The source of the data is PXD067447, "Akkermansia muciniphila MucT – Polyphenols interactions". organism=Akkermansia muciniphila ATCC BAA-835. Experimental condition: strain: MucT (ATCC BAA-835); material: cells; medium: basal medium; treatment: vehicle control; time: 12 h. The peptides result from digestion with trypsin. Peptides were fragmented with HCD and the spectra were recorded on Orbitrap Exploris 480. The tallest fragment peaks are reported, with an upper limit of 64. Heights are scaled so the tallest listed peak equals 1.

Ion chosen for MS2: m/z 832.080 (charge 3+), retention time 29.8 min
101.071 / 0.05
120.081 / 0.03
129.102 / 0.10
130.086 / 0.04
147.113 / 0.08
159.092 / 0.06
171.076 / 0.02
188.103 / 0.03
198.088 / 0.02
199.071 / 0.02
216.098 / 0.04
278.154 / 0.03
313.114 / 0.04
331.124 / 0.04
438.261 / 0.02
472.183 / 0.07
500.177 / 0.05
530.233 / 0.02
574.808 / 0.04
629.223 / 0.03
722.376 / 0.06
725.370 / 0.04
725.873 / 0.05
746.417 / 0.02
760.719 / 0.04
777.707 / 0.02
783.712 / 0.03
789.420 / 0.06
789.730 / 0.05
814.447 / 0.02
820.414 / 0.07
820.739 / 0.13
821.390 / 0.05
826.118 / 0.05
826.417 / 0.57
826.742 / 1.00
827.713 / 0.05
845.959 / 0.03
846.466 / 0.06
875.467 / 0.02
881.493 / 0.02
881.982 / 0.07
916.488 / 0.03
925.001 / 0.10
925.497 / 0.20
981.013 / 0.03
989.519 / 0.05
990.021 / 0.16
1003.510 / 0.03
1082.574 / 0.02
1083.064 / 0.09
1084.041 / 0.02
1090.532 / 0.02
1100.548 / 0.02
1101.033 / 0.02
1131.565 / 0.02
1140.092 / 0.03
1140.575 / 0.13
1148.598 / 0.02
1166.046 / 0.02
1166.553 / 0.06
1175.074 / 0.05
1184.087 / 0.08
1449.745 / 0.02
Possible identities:
1) QSDWESALKTAESGEKRAELMK [almost certain]
PTMs: none
Formula: C105H172N30O38S
Theoretical neutral mass: 2493.2170 Da
Taxon: Akkermansia muciniphila
Precursor neutral mass: 2493.218 Da
Order taken from the database: Q1-S2, T10-E12, S13-E15, K16-L20
Assigned peaks: 826.417 -> precursor-17^3, 925.497 -> y17^2 isotope, 129.102 -> y1-18, 925.001 -> y17^2, 147.113 -> y1, 159.092 -> imm(W), 1166.553 -> b21-17^2 isotope, 846.466 -> y15^2 isotope, 789.420 -> y14^2, 500.177 -> b4-17, 1175.074 -> y21-17^2, 725.873 -> y13^2 isotope, 989.519 -> y18^2, 101.071 -> a1, 216.098 -> b2, 331.124 -> b3, 574.808 -> y10^2, 313.114 -> b3-18, 130.086 -> y1-17, 725.370 -> y13^2, 981.013 -> y18-17^2, 845.959 -> y15^2, 1140.092 -> y20^2, 916.488 -> y17-17^2, 278.154 -> y2, 629.223 -> b5-17, 188.103 -> a2, 1082.574 -> y19^2, 1166.046 -> b21-17^2, 881.493 -> y16^2, 1100.548 -> b20-17^2, 1148.598 -> y10, 1131.565 -> y10-17, 1449.745 -> y13, 198.088 -> b2-18, 438.261 -> y7^2, 199.071 -> b2-17